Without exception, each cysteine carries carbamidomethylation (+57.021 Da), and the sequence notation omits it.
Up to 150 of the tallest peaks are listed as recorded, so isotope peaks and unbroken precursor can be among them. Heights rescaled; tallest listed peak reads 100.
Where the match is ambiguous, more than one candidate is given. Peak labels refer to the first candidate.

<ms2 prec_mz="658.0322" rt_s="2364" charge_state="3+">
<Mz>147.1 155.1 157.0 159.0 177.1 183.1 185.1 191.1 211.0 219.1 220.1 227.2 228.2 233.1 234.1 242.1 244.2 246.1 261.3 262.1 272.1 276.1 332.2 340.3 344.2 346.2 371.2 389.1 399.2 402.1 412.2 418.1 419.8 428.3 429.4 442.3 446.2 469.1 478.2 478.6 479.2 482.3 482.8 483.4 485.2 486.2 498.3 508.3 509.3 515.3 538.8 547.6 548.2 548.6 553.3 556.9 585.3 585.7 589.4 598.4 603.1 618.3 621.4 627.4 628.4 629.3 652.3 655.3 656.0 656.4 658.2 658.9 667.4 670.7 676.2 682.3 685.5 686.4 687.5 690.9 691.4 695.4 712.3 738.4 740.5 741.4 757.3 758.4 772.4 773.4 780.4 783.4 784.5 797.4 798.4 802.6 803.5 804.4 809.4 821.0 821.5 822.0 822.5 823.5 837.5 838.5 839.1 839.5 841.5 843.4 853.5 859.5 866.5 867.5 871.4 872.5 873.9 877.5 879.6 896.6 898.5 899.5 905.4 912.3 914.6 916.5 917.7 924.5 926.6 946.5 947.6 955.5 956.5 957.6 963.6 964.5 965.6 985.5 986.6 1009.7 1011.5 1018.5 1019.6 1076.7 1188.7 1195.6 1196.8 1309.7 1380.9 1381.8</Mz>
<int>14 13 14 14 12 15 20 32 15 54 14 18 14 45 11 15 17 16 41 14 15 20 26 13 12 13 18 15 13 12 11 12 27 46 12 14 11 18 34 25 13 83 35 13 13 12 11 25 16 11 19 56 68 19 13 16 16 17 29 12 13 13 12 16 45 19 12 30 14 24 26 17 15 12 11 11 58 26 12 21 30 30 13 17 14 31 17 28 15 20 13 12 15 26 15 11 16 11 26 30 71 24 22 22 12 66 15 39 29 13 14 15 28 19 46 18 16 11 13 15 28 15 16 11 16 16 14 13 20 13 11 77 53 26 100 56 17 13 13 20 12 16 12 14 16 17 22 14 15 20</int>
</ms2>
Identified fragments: 963.6 [y9], 482.3 [y9²⁺], 964.5 [y9 isotope], 866.5 [y8], 809.4 [y7], 797.4 [b8], 508.3 [y4], 185.1 [b2], 1009.7 [b10], 538.8 [y10²⁺], 867.5 [y8 isotope], 244.2 [a3], 246.1 [y2], 272.1 [b3], 896.6 [b9], 798.4 [b8 isotope], 157.0 [a2 or y1-H2O], 1076.7 [y10], 740.5 [b7], 621.4 [y5], 802.6 [y15²⁺], 498.3 [b5]
Ranking:
* IASPELEGVLPGSTLYVAR [fairly high]
Molecular formula: C89H146N22O28; Monoisotopic mass: 1971.0677 Da; Mass error: +3.6 ppm; Explained intensity: 18%; Cleavages seen: 13 of 18; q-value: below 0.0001; Protein match: Probable translation initiation factor IF-2 (infB, A9A2Z7); Location: 310-328; Protein's organism: Nitrosopumilus maritimus; Precursor neutral mass: 1971.075 Da

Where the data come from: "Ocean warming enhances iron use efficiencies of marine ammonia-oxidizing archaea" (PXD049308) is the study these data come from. Sample from Nitrosopumilus maritimus SCM1. Mid-exponential cells; proteins extracted by modified bead-beating method, trypsin digested; LC-MS/MS on Dionex nanoLC coupled to Thermo Orbitrap Fusion. The proteins were cleaved with trypsin. The instrument in this experiment was Orbitrap Fusion. Fragment tolerance: 0.5 m/z.